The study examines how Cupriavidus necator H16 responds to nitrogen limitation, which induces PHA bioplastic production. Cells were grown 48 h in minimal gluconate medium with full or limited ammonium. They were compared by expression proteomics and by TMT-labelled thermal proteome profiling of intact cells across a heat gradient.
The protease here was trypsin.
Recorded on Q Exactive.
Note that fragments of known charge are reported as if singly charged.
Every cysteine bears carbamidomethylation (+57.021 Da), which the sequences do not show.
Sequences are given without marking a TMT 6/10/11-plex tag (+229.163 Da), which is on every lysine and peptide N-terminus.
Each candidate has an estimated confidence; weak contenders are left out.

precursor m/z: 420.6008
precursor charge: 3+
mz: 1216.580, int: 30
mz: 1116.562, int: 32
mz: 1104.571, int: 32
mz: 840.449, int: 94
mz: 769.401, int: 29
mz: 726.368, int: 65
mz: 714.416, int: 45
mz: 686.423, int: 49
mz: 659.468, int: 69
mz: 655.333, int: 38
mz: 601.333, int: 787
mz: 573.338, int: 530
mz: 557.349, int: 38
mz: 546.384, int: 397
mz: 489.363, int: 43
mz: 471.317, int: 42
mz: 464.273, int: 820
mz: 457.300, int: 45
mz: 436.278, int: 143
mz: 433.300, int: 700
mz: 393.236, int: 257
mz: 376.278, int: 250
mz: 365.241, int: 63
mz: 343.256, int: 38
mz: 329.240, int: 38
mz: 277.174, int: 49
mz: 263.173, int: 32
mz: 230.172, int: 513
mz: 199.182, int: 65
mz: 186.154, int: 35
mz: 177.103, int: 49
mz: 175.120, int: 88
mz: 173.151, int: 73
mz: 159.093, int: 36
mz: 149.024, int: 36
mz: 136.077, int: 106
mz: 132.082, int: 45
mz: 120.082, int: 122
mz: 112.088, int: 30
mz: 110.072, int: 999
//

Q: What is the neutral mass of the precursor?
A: With 1.00728 as the proton mass, (m/z − 1.00728) × 3 = 1258.781 Da.

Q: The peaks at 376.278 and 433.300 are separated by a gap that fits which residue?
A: With a residue mass of 57.021, glycine (G) matches the gap of 57.022.

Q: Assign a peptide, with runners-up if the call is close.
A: {"YAHLIGK": "98%"}

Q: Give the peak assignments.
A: 110.072 -> H immonium, 136.077 -> Y immonium, 230.172 -> whole tag, 365.241 -> a1, 376.278 -> y1, 393.236 -> b1, 433.300 -> y2, 436.278 -> a2, 464.273 -> b2, 546.384 -> y3, 573.338 -> a3, 601.333 -> b3, 659.468 -> y4, 686.423 -> a4, 714.416 -> b4

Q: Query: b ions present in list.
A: b1, b2, b3 and b4.

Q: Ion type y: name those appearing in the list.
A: y1, y2, y3 and y4.

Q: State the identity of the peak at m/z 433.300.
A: The peak at m/z 433.300 comes from y2, that is, the last 2 residues (GK), charge 1+.